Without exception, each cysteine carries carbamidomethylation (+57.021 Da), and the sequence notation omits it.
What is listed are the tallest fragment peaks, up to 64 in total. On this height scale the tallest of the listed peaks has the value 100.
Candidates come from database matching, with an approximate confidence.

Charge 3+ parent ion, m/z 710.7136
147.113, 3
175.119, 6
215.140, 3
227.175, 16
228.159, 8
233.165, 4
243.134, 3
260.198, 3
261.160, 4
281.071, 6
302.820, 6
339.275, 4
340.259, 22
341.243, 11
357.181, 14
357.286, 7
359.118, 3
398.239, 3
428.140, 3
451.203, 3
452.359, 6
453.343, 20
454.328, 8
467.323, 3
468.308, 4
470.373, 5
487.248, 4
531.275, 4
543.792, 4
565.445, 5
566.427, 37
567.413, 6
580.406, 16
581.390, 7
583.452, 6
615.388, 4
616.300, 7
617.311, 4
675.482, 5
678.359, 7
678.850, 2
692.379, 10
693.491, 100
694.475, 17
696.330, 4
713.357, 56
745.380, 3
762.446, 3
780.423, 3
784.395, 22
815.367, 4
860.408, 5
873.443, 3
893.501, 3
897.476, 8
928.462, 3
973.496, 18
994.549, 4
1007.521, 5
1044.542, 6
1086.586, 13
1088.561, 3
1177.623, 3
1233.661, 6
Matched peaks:
175.12  y(1)+ +R
616.30  y(5)+
713.36  y(6)+ +P
357.18  y(6)++
784.40  y(7)+ +A
897.48  y(8)+ +I
1044.54  y(9)+ +F
359.12  b(3)+ +[+42.0106]-NSD
860.41  b(7)+
973.50  b(8)+ +I
487.25  b(8)++
1086.59  b(9)+ +I
543.79  b(9)++
1233.66  b(10)+ +F
696.33  y(6)-NH3+
Candidate sequences:
1. [+42.0106]-NSDLKPYIIFIAPPSQER (confidence 0.80)
Measured neutral mass: 2129.119 Da

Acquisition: organism=Mus musculus. Sample details: strain: C57BL/6; material: jejunum enterocytes. Proteins were cut into peptides with trypsin. Which fragmentation method? HCD.